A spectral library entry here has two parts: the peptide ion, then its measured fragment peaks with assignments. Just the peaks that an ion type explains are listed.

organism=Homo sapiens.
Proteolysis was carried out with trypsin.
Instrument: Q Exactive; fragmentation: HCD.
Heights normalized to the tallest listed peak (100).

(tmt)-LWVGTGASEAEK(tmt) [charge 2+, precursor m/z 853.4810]
mz:159.092, int:5, id:immonium W
mz:230.170, int:100, id:cleaved tag
mz:315.260, int:21, id:a1
mz:343.255, int:47, id:b1
mz:376.277, int:28, id:y1
mz:501.341, int:12, id:a2
mz:505.320, int:8, id:y2
mz:529.335, int:44, id:b2
mz:576.357, int:16, id:y3
mz:600.411, int:6, id:a3
mz:628.404, int:14, id:b3
mz:685.425, int:9, id:b4
mz:758.478, int:5, id:a5
mz:786.475, int:6, id:b5
mz:792.433, int:12, id:y5
mz:843.498, int:5, id:b6
mz:863.470, int:5, id:y6
mz:914.534, int:5, id:b7
mz:920.492, int:9, id:y7
mz:1021.540, int:8, id:y8
mz:1078.562, int:26, id:y9
mz:1177.630, int:11, id:y10
mz:1363.707, int:9, id:y11
Confidence: secure

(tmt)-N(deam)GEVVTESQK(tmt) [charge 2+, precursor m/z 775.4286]
mz:230.170, int:91, id:cleaved tag
mz:345.198, int:32, id:b1
mz:376.277, int:40, id:y1
mz:402.220, int:7, id:b2
mz:503.268, int:26, id:a3
mz:504.336, int:20, id:y2
mz:531.263, int:100, id:b3
mz:591.369, int:40, id:y3
mz:602.336, int:25, id:a4
mz:630.332, int:65, id:b4
mz:701.406, int:11, id:a5
mz:720.412, int:27, id:y4
mz:729.401, int:43, id:b5
mz:766.426, int:20, id:p-H2O²⁺
mz:802.453, int:7, id:a6
mz:821.460, int:56, id:y5
mz:830.450, int:16, id:b6
mz:920.529, int:27, id:y6
mz:931.497, int:11, id:a7
mz:959.493, int:29, id:b7
mz:1018.525, int:8, id:a8
mz:1019.597, int:13, id:y7
mz:1046.524, int:21, id:b8
mz:1205.663, int:19, id:y9
Confidence: secure

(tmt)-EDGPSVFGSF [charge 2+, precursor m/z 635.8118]
mz:120.081, int:100, id:immonium F
mz:166.086, int:56, id:y1
mz:205.097, int:18, id:internal-FG
mz:230.170, int:22, id:cleaved tag
mz:235.108, int:15, id:y2-H2O
mz:253.118, int:23, id:y2
mz:292.129, int:21, id:y3-H2O
mz:359.213, int:14, id:b1
mz:474.240, int:41, id:b2
mz:531.262, int:30, id:b3
mz:687.352, int:24, id:a5
mz:697.337, int:50, id:b5-H2O
mz:715.347, int:85, id:b5
mz:786.421, int:47, id:a6
mz:796.405, int:17, id:b6-H2O
mz:814.415, int:62, id:b6
mz:961.484, int:12, id:b7
Confidence: secure

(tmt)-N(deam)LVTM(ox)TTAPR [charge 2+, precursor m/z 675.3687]
mz:175.119, int:6, id:y1
mz:230.170, int:13, id:cleaved tag
mz:255.145, int:15, id:y2-NH3
mz:272.172, int:5, id:y2
mz:317.203, int:4, id:a1
mz:343.209, int:4, id:y3
mz:345.198, int:60, id:b1
mz:430.287, int:4, id:a2
mz:444.257, int:6, id:y4
mz:458.282, int:6, id:b2
mz:529.356, int:3, id:a3
mz:545.305, int:3, id:y5
mz:557.351, int:5, id:b3
mz:630.404, int:2, id:a4
mz:643.370, int:100, id:p-CH4SO²⁺
mz:658.399, int:5, id:b4
mz:729.390, int:3, id:y7-CH4SO
mz:741.436, int:3, id:b5-CH4SO
mz:828.459, int:4, id:y8-CH4SO
mz:941.543, int:44, id:y9-CH4SO
mz:943.531, int:3, id:b7-CH4SO
mz:1005.542, int:3, id:y9
mz:1014.569, int:3, id:b8-CH4SO
Confidence: secure